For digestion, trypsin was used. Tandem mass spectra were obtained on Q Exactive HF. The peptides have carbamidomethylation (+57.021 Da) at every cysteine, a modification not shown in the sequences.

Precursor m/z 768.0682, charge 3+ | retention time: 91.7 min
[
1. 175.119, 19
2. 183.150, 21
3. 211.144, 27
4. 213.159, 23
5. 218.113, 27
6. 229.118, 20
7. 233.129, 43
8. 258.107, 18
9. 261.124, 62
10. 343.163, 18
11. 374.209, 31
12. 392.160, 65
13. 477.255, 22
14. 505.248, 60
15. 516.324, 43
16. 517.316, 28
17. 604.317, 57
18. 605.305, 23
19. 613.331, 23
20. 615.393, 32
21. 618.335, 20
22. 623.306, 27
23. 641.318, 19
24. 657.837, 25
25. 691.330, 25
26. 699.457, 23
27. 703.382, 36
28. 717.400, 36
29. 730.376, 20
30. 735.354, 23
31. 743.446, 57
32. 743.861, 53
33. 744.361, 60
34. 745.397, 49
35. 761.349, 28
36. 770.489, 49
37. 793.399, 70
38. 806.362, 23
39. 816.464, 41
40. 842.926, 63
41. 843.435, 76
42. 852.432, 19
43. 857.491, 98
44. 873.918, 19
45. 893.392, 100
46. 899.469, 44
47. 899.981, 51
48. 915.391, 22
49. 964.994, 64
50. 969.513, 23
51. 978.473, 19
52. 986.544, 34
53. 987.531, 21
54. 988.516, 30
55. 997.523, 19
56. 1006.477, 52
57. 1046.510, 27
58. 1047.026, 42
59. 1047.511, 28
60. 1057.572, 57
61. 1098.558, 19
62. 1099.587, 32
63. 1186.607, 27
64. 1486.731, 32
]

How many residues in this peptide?
It contains 21 residues.

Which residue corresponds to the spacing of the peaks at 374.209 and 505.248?
Subtraction gives 131.039, which matches the residue mass of methionine (M) (131.040).

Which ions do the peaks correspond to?
m/z 516.324: y4
m/z 615.393: y5
m/z 743.446: y7
m/z 857.491: y8
m/z 986.544: y9
m/z 1057.572: y10
m/z 1186.607: y11
m/z 657.837: y12 2+
m/z 1486.731: y14
m/z 743.861: y14 2+
m/z 793.399: y15 2+
m/z 842.926: y16 2+
m/z 899.469: y17 2+
m/z 964.994: y18 2+
m/z 1046.510: y19 2+
m/z 211.144: b2
m/z 374.209: b3
m/z 505.248: b4
m/z 618.335: b5
m/z 717.400: b6
m/z 816.464: b7
m/z 988.516: b9
m/z 969.513: y9-NH3
m/z 735.354: y14-NH3 2+
m/z 1098.558: b10-H2O
m/z 183.150: a2
m/z 477.255: a4
m/z 213.159: int. LV
m/z 233.129: int. PY-CO
m/z 258.107: int. QE
m/z 261.124: int. PY
m/z 392.160: int. PYM
m/z 604.317: int. PYMLV
m/z 703.382: int. PYMLVV
m/z 744.361: y14 2+ M+1
m/z 843.435: y16 2+ M+1

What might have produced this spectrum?
IPYMLVVGDQEAENGAVNVRK - firm, 99%

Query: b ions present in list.
b2, b3, b4, b5, b6, b7 and b9.

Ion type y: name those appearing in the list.
y4, y5, y7, y8, y9, y10, y11, y12, y14, y15, y16, y17, y18 and y19.